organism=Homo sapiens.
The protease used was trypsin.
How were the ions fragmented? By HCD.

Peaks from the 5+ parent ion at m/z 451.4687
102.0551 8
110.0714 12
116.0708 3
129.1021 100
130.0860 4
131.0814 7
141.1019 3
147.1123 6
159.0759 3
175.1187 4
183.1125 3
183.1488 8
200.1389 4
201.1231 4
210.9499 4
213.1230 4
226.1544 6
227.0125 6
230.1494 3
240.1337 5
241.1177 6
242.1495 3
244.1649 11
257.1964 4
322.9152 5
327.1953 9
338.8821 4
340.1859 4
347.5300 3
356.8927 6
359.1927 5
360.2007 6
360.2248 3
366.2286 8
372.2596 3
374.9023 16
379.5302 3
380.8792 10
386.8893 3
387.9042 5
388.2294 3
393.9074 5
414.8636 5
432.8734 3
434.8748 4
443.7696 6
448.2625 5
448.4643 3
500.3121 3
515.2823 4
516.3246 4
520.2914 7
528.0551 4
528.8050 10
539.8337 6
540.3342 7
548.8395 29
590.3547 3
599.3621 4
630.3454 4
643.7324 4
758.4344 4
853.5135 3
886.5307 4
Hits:
* KEVAKKEDKTPIKKEEKPK 99%
Formula: C100H177N27O31 | Theoretical neutral mass: 2252.3104 Da | Matched intensity: 58% | Backbone bonds with an ion: 9 of 18 | Protein's organism: Homo sapiens | Order taken from the database: K1-K9
Assigned peaks:
102.0551 8 imm. E
110.0714 12 ?
116.0708 3 ?
129.1021 100 y1-H2O
130.0860 4 y1-NH3
131.0814 7 ?
141.1019 3 ?
147.1123 6 y1
159.0759 3 ?
175.1187 4 ?
183.1125 3 ?
183.1488 8 ?
200.1389 4 ?
201.1231 4 ?
210.9499 4 ?
213.1230 4 ?
226.1544 6 y2-H2O
227.0125 6 ?
230.1494 3 a2
240.1337 5 b2-H2O
241.1177 6 b2-NH3
242.1495 3 y4-H2O++
244.1649 11 y2
257.1964 4 ?
322.9152 5 ?
327.1953 9 ?
338.8821 4 ?
340.1859 4 b3-NH3
347.5300 3 ?
356.8927 6 ?
359.1927 5 ?
360.2007 6 ?
360.2248 3 ?
366.2286 8 y9+++
372.2596 3 y3
374.9023 16 ?
379.5302 3 ?
380.8792 10 ?
386.8893 3 ?
387.9042 5 ?
388.2294 3 ?
393.9074 5 ?
414.8636 5 ?
432.8734 3 ?
434.8748 4 ?
443.7696 6 y7++
448.2625 5 ?
448.4643 3 ?
500.3121 3 y8++
515.2823 4 internal KKEE
516.3246 4 ?
520.2914 7 b9-NH3++
528.0551 4 ?
528.8050 10 b9++
539.8337 6 y9-H2O++
540.3342 7 y9-H2O++ 13C
548.8395 29 y9++
590.3547 3 y10-H2O++
599.3621 4 y10++
630.3454 4 y5
643.7324 4 ?
758.4344 4 y6
853.5135 3 ?
886.5307 4 y7